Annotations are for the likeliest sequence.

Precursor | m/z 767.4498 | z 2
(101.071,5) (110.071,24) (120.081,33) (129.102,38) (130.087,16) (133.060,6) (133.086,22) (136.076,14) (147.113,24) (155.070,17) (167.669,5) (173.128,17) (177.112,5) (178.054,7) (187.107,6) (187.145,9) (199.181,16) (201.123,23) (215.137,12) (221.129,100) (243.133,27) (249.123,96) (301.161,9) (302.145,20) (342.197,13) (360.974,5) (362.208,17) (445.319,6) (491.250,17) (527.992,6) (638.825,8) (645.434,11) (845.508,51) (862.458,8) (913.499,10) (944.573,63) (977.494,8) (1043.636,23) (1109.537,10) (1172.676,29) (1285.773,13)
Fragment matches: 147.113 y1 +K; 645.434 y6; 845.508 y8 +AE; 944.573 y9 +V; 1043.636 y10 +V; 1285.773 y12 +LE; 249.123 b2 +TF; 362.208 b3 +L; 491.250 b4 +E; 129.102 y1-H2O; 130.087 y1-NH3; 221.129 a2; 173.128 int. SL-CO; 201.123 int. SL; 215.137 int. LE-CO; 243.133 int. LE; 120.081 imm F
Candidate peptides:
1. TFLEVVAESLGLKK (0.99)
Mods: none; Formula: C71H120N16O21; Calculated mass: 1532.8814 Da; Matched intensity: 68%; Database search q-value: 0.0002; Stretches of unproven order: T1-F2, A7-E8, S9-K13

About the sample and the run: The protease used was trypsin. The measurements were made on Orbitrap Fusion. Fragments with a clear isotope pattern were recalculated as singly charged ions.